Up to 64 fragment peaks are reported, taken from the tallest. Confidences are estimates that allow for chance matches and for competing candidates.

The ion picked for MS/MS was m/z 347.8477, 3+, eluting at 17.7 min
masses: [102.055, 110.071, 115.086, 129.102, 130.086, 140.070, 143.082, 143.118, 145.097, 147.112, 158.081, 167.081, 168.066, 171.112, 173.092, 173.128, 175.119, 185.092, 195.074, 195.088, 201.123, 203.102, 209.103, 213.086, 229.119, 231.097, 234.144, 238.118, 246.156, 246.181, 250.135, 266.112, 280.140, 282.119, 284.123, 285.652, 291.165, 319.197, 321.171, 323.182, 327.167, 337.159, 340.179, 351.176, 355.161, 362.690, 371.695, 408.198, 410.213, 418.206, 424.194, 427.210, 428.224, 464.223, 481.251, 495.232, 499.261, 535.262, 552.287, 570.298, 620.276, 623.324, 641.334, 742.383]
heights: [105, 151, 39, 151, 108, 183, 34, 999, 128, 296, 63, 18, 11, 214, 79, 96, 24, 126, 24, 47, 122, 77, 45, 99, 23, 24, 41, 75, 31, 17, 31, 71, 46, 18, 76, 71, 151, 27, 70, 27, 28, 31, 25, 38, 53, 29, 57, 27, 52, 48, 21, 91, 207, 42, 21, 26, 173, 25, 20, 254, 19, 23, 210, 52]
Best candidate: AVETAAAHGSK
Est. probability: 0.99
Modifications: none; Elemental formula: C43H72N14O16; Precursor mass error: -3.6 ppm; Matched intensity: 79%; Bonds covered: 9 of 10; From protein: Protein-glutamine gamma-glutamyltransferase K (TGM1, P22735); Protein positions: 556-566; Protein's organism: Homo sapiens; Order not fixed by the main ion series: A1-V2
Fragment assignments: a2 at 143.118 | y1 at 147.112 | y6 at 570.298 | b2 at 171.112 | y7 at 641.334 | y4 at 428.224 | y5 at 499.261 | immonium H at 110.071 | y1-H2O at 129.102 | y3 at 291.165 | int TA-CO at 145.097 | int VE-CO at 201.123 | y1-NH3 at 130.086 | immonium E at 102.055 | int ET-H2O at 213.086 | y9-H2O^2 at 427.210 | int TA at 173.092 | int ET-CO at 203.102 | y6^2 at 285.652 | y7^2 at 321.171 | y8^2 at 371.695 | y4-H2O at 410.213 | y8 at 742.383 | int HG at 195.088 | int AAH at 280.140 | int AH at 209.103 | y2 at 234.144 | int AA-CO at 115.086 | int AAAH at 351.176 | int AA at 143.082 | int AAHG at 337.159 | y5^2 at 250.135 | y8-H2O^2 at 362.690 | int ET at 231.097 | int VE at 229.119 | y7-H2O at 623.324 | y5-H2O at 481.251 | y6-H2O at 552.287 | int HGS at 282.119

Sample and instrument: Species of origin: Homo sapiens. Experimental condition: material: cell line; strain: PEO4. The protease used was trypsin. Note that fragmentation was by HCD.